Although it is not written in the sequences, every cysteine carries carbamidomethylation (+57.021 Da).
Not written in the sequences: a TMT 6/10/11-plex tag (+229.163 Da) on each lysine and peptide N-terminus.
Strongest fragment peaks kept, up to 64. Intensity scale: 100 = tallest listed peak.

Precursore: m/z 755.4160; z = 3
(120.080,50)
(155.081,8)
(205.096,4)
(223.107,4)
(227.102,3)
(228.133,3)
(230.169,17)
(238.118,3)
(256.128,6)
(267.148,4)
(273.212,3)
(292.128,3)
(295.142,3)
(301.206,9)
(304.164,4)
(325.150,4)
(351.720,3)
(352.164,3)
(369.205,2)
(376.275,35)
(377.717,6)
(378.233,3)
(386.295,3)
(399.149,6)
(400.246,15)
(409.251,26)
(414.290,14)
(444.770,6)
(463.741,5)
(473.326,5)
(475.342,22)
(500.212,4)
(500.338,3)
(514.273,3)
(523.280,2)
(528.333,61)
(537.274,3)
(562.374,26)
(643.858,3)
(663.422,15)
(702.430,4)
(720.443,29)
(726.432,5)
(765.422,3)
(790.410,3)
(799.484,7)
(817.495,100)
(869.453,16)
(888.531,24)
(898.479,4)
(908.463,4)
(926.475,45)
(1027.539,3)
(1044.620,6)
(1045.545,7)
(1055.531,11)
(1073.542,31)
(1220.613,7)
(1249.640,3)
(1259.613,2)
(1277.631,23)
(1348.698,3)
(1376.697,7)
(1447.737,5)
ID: AINPEN(+0.98)GFFGVAPGTSVK - confident
Molecular formula: C98[13C]8H164N22[15N]2O30
Calculated mass: 2263.2254 Da
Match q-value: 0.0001
Measured neutral mass: 2263.226 Da
Residues the ladder does not order: P4-N6
Assignments:
* 376.275 = y1
* 475.342 = y2
* 562.374 = y3
* 663.422 = y4
* 720.443 = y5
* 817.495 = y6
* 409.251 = y6²⁺
* 888.531 = y7
* 444.770 = y7²⁺
* 1044.620 = y9
* 301.206 = b1
* 414.290 = b2
* 528.333 = b3
* 869.453 = b6
* 926.475 = b7
* 1073.542 = b8
* 1220.613 = b9
* 1277.631 = b10
* 1376.697 = b11
* 1447.737 = b12
* 702.430 = y5-H2O
* 351.720 = y5-H2O²⁺
* 799.484 = y6-H2O
* 400.246 = y6-H2O²⁺
* 908.463 = b7-H2O
* 1055.531 = b8-H2O
* 1259.613 = b10-H2O
* 273.212 = a1
* 386.295 = a2
* 500.338 = a3
* 898.479 = a7
* 1045.545 = a8
* 1249.640 = a10
* 1348.698 = a11
* 155.081 = internal-PG
* 205.096 = internal-GF
* 227.102 = internal-PE
* 228.133 = internal-IN
* 238.118 = internal-PGT-H2O
* 256.128 = internal-PGT
* 267.148 = internal-FF-CO
* 295.142 = internal-FF
* 304.164 = internal-FGV
* 352.164 = internal-GFF
* 399.149 = internal-PEN(+0.98)G
* 120.080 = immonium F
* 230.169 = whole tag

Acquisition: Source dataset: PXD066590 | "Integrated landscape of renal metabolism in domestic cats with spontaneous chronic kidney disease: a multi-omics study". The analysed material came from Felis catus. The proteins underwent trypsin digestion. The instrument used was Orbitrap Fusion Lumos.